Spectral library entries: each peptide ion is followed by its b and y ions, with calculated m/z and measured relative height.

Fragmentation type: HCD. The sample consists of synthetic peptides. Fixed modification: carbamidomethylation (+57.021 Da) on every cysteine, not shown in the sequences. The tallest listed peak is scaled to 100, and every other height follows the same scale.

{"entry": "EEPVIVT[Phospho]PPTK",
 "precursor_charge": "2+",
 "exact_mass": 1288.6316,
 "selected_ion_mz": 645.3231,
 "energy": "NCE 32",
 "mass_to_charge": [1031.554, 934.501, 835.432, 722.348, 623.280, 568.298, 516.280, 455.214, 442.266, 418.220, 356.145, 345.213, 259.092, 147.113],
 "h": [21, 20, 88, 30, 12, 3, 49, 5, 100, 4, 4, 3, 16, 11],
 "label": ["y(9)+", "y(8)+", "y(7)+", "y(6)+", "y(5)+", "b(5)+", "y(9)++", "b(4)+", "y(4)+", "y(7)++", "b(3)+", "y(3)+", "b(2)+", "y(1)+"]}

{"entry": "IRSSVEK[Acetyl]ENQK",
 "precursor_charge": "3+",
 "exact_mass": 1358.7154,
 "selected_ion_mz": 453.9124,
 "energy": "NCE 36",
 "mass_to_charge": [842.473, 817.405, 688.362, 672.367, 543.325, 518.257, 444.257, 389.214, 275.171, 270.192, 147.113],
 "h": [6, 7, 27, 25, 61, 33, 100, 38, 16, 7, 53],
 "label": ["b(7)+", "y(6)+", "y(5)+", "b(6)+", "b(5)+", "y(4)+", "b(4)+", "y(3)+", "y(2)+", "b(2)+", "y(1)+"]}

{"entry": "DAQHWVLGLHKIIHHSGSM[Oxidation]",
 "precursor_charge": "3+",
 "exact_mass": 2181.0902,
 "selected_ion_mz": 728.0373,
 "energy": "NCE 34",
 "mass_to_charge": [1162.579, 1025.520, 1020.526, 934.491, 907.442, 897.425, 893.487, 865.962, 850.421, 824.957, 784.341, 772.922, 756.428, 737.337, 723.388, 699.886, 671.257, 666.846, 643.344, 638.268, 581.793, 579.296, 534.198, 513.263, 452.189, 397.139, 315.130, 310.107, 253.085, 187.071, 166.053],
 "h": [9, 27, 27, 23, 36, 64, 14, 36, 18, 18, 36, 27, 9, 50, 27, 23, 36, 14, 55, 50, 23, 14, 64, 9, 100, 32, 23, 14, 36, 36, 64],
 "label": ["y(10)+", "y(9)+", "b(9)+", "y(16)++", "b(8)+", "y(8)+", "b(15)++", "y(15)++", "b(7)+", "b(14)++", "y(7)+", "y(14)++", "b(13)++", "b(6)+", "y(13)++", "b(12)++", "y(6)+", "y(12)++", "b(11)++", "b(5)+", "y(10)++", "b(10)++", "y(5)+", "y(9)++", "b(4)+", "y(4)+", "b(3)+", "y(3)+", "y(2)+", "b(2)+", "y(1)+"]}

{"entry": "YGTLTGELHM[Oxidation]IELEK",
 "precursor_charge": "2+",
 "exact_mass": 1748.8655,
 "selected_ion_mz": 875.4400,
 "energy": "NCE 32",
 "mass_to_charge": [1474.725, 1428.740, 1361.641, 1315.656, 1232.598, 1214.609, 1157.587, 1119.514, 1028.544, 972.479, 915.460, 835.420, 793.908, 778.401, 765.398, 722.336, 714.874, 658.332, 631.366, 607.808, 518.282, 458.234, 389.239, 322.140, 276.155, 221.092, 147.113],
 "h": [8, 10, 12, 57, 8, 55, 10, 12, 25, 19, 30, 8, 16, 22, 10, 10, 24, 29, 20, 14, 32, 7, 38, 100, 31, 45, 40],
 "label": ["b(13)+", "y(12)+", "b(12)+", "y(11)+", "b(11)+", "y(10)+", "y(9)+", "b(10)+", "y(8)+", "b(9)+", "y(7)+", "b(8)+", "y(14)++", "y(6)+", "y(13)++", "b(7)+", "y(12)++", "y(11)++", "y(5)+", "y(10)++", "y(4)+", "y(7)++", "y(3)+", "b(3)+", "y(2)+", "b(2)+", "y(1)+"]}

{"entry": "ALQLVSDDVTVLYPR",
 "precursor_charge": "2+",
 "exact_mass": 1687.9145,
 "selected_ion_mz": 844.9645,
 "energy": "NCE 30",
 "mass_to_charge": [1504.801, 1376.742, 1263.658, 1164.589, 1077.557, 1042.542, 962.531, 941.494, 847.504, 842.425, 752.904, 748.435, 647.388, 612.372, 548.319, 525.340, 435.235, 426.271, 313.187, 272.172, 185.128, 175.119],
 "h": [2, 23, 45, 95, 18, 1, 11, 2, 10, 3, 2, 17, 8, 2, 19, 18, 37, 53, 100, 36, 17, 4],
 "label": ["y(13)+", "y(12)+", "y(11)+", "y(10)+", "y(9)+", "b(10)+", "y(8)+", "b(9)+", "y(7)+", "b(8)+", "y(13)++", "y(6)+", "y(5)+", "b(6)+", "y(4)+", "b(5)+", "y(3)+", "b(4)+", "b(3)+", "y(2)+", "b(2)+", "y(1)+"]}

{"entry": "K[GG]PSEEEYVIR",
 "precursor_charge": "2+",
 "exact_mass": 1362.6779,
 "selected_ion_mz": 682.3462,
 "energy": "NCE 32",
 "mass_to_charge": [1189.573, 1121.547, 1076.490, 1024.495, 977.421, 937.463, 814.358, 808.420, 679.377, 561.277, 556.273, 550.335, 427.230, 387.271, 340.198, 288.203, 175.119],
 "h": [2, 100, 3, 55, 2, 14, 2, 13, 8, 15, 3, 8, 4, 3, 14, 3, 10],
 "label": ["b(9)+", "y(9)+", "b(8)+", "y(8)+", "b(7)+", "y(7)+", "b(6)+", "y(6)+", "y(5)+", "y(9)++", "b(4)+", "y(4)+", "b(3)+", "y(3)+", "b(2)+", "y(2)+", "y(1)+"]}

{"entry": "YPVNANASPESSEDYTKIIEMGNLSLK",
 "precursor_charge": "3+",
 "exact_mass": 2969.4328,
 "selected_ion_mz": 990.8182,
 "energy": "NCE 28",
 "mass_to_charge": [1461.613, 1355.666, 1306.131, 1249.110, 1213.591, 1156.570, 1121.051, 1117.629, 1077.535, 1043.479, 1004.544, 983.955, 964.488, 891.460, 817.384, 762.418, 755.421, 730.352, 631.377, 623.365, 360.192, 347.229, 261.123, 260.197, 147.113],
 "h": [33, 50, 83, 33, 67, 50, 83, 83, 100, 17, 100, 33, 33, 67, 50, 33, 17, 33, 33, 17, 33, 33, 83, 33, 50],
 "label": ["b(14)+", "y(25)++", "y(24)++", "y(23)++", "y(22)++", "y(21)++", "y(20)++", "y(10)+", "y(19)++", "b(10)+", "y(9)+", "b(18)++", "y(17)++", "y(8)+", "b(8)+", "y(7)+", "y(13)++", "b(7)+", "y(6)+", "y(11)++", "b(3)+", "y(3)+", "b(2)+", "y(2)+", "y(1)+"]}